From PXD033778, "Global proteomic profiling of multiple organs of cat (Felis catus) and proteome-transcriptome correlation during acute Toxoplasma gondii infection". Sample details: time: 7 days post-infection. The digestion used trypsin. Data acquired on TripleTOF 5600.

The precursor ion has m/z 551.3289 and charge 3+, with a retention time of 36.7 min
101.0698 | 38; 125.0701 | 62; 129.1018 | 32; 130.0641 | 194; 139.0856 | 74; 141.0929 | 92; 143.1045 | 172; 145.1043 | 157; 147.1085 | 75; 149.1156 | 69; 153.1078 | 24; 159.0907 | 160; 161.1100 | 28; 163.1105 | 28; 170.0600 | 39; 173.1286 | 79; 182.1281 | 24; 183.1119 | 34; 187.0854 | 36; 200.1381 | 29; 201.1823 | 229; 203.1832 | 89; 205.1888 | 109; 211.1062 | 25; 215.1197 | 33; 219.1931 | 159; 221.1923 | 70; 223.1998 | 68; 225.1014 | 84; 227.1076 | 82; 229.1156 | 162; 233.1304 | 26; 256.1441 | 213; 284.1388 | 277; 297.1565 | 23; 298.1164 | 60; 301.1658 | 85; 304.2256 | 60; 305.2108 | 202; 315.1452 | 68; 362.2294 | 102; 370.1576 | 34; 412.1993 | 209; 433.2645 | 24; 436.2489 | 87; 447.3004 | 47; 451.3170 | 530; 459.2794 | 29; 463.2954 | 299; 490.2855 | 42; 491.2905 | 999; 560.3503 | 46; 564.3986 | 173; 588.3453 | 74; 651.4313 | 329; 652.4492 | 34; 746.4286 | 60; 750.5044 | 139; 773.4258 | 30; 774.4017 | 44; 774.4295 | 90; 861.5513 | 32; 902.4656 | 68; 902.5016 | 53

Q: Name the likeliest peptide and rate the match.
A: (+304.21)-WPWQVSLK(+304.21)
Estimated confidence: confident, 99%

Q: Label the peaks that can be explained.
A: 451.3170 y1, 564.3986 y2, 651.4313 y3, 750.5044 y4, 491.2905 b1, 588.3453 b2, 774.4295 b3, 902.4656 b4, 861.5513 y5-NH3, 463.2954 a1, 560.3503 a2, 746.4286 a3, 256.1441 internal-PW-CO, 284.1388 internal-PW, 315.1452 internal-WQ, 412.1993 internal-PWQ, 101.0698 imm. Q, 159.0907 imm. W, 305.2108 whole tag

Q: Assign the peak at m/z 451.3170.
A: At m/z 451.3170: y1, corresponding to the last residue (K), charge 1+.

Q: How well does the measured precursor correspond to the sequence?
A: Since the calculated m/z is 551.3309, the error works out to -3.5 ppm.

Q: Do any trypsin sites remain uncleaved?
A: There are none.

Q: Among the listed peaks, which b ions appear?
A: b1, b2, b3 and b4.